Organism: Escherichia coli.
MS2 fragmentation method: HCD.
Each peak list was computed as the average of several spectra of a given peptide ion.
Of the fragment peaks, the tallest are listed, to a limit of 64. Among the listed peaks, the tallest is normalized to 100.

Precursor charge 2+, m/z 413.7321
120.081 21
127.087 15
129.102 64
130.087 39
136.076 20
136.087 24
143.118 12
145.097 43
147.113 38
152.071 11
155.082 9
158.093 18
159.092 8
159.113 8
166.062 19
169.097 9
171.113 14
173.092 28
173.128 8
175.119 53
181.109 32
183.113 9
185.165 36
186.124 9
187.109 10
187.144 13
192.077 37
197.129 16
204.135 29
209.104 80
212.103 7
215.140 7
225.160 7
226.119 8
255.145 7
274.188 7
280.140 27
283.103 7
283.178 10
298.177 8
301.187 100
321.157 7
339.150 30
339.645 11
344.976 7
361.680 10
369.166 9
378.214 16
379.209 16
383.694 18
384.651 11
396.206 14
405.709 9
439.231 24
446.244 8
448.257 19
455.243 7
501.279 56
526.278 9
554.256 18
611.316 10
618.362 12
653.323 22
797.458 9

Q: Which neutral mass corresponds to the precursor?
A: 825.450 Da, where the mass equals 2 times (m/z − 1.00728).

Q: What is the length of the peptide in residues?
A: Residue count: 8.

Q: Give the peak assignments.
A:
147.113 y1 +K
204.135 y2 +G
301.187 y3 +P
448.257 y4 +F
618.362 y6 +AV
378.214 y7++ +H
209.104 b2 +AH
280.140 b3 +A
379.209 b4 +V
526.278 b5 +F
129.102 y1-H2O
130.087 y1-NH3
186.124 y2-H2O
187.109 y2-NH3
283.178 y3-H2O
181.109 a2
455.243 int HAVF
120.081 immonium F

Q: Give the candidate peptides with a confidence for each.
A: AHAVFPGK (confident)

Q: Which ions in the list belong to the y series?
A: y1, y2, y3, y4, y6 and y7.